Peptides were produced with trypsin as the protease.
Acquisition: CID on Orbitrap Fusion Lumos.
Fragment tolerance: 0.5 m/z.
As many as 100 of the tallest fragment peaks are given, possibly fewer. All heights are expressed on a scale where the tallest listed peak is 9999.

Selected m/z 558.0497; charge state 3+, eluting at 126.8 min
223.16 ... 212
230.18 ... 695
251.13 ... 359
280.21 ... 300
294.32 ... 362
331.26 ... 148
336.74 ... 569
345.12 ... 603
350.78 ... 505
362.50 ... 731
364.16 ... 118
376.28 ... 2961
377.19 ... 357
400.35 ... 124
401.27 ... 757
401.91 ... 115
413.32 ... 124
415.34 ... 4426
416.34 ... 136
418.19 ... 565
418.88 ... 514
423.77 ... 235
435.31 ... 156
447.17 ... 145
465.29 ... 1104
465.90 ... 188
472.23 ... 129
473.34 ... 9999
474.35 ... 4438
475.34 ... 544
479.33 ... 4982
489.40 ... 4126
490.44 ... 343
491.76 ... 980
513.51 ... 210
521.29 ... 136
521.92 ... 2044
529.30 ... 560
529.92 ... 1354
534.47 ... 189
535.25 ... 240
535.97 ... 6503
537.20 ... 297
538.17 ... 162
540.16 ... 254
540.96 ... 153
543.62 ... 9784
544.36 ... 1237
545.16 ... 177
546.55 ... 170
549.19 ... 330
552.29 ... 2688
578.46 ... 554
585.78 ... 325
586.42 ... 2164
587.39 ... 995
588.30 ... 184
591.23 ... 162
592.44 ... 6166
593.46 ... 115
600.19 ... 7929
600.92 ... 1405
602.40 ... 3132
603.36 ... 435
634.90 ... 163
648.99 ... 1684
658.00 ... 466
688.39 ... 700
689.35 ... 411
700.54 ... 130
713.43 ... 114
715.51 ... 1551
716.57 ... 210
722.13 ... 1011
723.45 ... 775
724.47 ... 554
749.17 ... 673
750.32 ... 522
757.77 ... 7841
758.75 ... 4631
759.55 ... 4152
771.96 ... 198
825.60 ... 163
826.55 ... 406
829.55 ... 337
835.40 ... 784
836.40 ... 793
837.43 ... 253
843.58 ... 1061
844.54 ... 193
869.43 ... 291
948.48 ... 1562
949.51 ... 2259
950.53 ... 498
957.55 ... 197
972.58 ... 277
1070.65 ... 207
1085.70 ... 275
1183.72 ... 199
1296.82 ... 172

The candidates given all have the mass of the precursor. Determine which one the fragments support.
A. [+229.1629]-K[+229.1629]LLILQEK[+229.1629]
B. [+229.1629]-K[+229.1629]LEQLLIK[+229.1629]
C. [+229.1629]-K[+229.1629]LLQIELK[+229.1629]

[+229.1629]-K[+229.1629]LEQLLIK[+229.1629], option B.

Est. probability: 0.99
Peak annotations: b1++ at 294.32, b2++ at 350.78, y1+ at 376.28, y1+ M+1 at 377.19, b3++ at 415.34, b4++ at 479.33, y2+ at 489.40, y2+ M+1 at 490.44, b5++ at 535.97, y7++ at 543.62, p-H2O+++ at 552.29, b6++ at 592.44, y3+ at 602.40, y3+ M+1 at 603.36, b7++ at 648.99, y4+ at 715.51, y4+ M+1 at 716.57, b3+ at 829.55, y5+ at 843.58, y5+ M+1 at 844.54, y6+ at 972.58, b5+ at 1070.65, y7+ at 1085.70